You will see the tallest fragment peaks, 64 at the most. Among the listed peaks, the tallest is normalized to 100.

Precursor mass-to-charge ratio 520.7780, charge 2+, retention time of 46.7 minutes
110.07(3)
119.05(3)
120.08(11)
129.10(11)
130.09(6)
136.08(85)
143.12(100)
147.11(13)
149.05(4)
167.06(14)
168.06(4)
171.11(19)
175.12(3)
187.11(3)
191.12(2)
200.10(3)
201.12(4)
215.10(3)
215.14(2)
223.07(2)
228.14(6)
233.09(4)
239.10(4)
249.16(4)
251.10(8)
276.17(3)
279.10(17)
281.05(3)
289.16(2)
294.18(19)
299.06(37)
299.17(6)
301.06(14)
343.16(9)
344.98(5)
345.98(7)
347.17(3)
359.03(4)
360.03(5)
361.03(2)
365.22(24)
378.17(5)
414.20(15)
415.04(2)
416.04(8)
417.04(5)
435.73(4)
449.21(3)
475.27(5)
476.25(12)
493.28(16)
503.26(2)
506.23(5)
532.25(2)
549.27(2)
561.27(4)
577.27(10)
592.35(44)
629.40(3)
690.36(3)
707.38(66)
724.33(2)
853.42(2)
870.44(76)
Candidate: GLYDVQAFK (0.99)
Modifications: none
Chemical formula: C49H73N11O14
Precursor mass error: +7.3 ppm
Bonds covered: 7 of 8
Protein's organism: Homo sapiens
Residues whose order the peaks leave open: G1-L2
Fragment matches:
mz,ion
120.08,F immonium
129.10,y1-H2O
130.09,y1-NH3
136.08,Y immonium
143.12,a2
147.11,y1
171.11,b2
187.11,int DV-CO
200.10,int QA
215.10,int DV
228.14,int VQ
251.10,int YD-CO
276.17,y2-H2O
279.10,int YD
294.18,y2
299.17,int VQA
343.16,int DVQ
347.17,int QAF
365.22,y3
378.17,int YDV
414.20,int DVQA
435.73,y7^2
449.21,b4
475.27,y4-H2O
476.25,y4-NH3
493.28,y4
506.23,int YDVQ
592.35,y5
690.36,y6-NH3
707.38,y6
853.42,y7-NH3
870.44,y7

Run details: The sample under study is from Homo sapiens. Which fragmentation method? HCD.